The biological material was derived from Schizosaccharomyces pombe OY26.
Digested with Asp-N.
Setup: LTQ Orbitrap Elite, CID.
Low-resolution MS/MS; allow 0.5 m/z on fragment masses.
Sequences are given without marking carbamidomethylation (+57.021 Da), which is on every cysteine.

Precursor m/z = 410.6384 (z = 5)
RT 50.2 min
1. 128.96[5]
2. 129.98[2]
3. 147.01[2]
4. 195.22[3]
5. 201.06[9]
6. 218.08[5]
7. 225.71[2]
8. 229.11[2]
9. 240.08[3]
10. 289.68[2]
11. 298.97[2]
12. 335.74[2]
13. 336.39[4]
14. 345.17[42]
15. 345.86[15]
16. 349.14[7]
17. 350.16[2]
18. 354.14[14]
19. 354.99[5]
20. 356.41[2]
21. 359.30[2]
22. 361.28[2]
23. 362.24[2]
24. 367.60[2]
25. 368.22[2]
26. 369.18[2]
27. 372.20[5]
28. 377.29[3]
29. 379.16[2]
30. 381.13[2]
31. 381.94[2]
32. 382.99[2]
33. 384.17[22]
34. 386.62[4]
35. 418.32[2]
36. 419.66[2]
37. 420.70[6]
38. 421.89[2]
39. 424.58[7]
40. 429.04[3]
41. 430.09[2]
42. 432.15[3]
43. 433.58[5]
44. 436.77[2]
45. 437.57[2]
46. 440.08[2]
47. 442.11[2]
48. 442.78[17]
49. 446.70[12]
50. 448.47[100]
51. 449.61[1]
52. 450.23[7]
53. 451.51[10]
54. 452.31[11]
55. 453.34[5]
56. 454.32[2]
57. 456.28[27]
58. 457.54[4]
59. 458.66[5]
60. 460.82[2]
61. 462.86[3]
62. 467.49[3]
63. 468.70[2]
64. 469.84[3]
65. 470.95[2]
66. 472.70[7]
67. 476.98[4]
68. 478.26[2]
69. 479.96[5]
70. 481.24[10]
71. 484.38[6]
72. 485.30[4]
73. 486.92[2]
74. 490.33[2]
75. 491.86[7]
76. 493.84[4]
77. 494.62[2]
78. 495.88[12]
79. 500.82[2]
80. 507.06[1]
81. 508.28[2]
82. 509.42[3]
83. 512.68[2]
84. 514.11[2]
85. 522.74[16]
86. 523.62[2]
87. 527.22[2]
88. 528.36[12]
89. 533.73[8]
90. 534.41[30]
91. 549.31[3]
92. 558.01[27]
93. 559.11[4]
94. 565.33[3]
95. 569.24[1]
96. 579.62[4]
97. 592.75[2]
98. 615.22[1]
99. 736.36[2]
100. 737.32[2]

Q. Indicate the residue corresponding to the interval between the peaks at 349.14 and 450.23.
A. Observed 101.09, residue mass 101.05, matched to threonine (T).

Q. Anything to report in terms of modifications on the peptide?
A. No modification to report.

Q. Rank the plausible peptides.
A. DIKRLIGRKFDEKTMAK
P(correct): 0.99

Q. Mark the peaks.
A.
201.06 → a2 or y2-NH3
218.08 → y2
349.14 → y3
350.16 → y3 13C
354.14 → y6++
448.47 → b11+++
450.23 → y4
534.41 → b13+++

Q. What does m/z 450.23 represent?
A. m/z 450.23: y4, the last 4 residues (TMAK), charge 1+.

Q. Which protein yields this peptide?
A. Endoplasmic reticulum chaperone BiP (bip1, P36604), residues 100 to 116.

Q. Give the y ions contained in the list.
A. y2, y3, y4 and y6.